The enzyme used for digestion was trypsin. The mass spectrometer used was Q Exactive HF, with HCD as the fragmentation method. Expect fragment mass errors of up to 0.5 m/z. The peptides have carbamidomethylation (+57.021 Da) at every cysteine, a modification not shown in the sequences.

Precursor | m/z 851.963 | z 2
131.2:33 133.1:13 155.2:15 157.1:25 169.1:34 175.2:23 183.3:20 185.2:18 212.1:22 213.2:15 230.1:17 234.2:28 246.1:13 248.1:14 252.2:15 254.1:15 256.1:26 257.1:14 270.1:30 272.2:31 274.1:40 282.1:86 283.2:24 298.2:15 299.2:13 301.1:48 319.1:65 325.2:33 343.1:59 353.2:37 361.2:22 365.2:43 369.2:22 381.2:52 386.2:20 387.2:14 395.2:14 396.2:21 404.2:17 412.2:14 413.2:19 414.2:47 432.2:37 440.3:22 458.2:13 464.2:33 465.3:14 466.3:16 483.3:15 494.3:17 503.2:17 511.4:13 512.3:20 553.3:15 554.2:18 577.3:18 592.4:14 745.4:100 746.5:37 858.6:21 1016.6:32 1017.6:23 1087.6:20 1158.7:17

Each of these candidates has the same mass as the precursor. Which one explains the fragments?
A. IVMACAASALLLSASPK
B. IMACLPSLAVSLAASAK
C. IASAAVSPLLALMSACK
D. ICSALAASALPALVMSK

(D)

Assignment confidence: 99%
Peak identities: 745.4: y7, 343.1: b3-H2O, 414.2: b4-H2O, 365.2: y3, 274.1: b2, 746.5: y7 iso1, 432.2: b4, 464.2: y4, 1016.6: y10, 234.2: y2, 256.1: b2-H2O, 1017.6: y10 iso1, 361.2: b3, 858.6: y8, 1087.6: y11, 577.3: y5, 1158.7: y12, 404.2: a4, 246.1: a2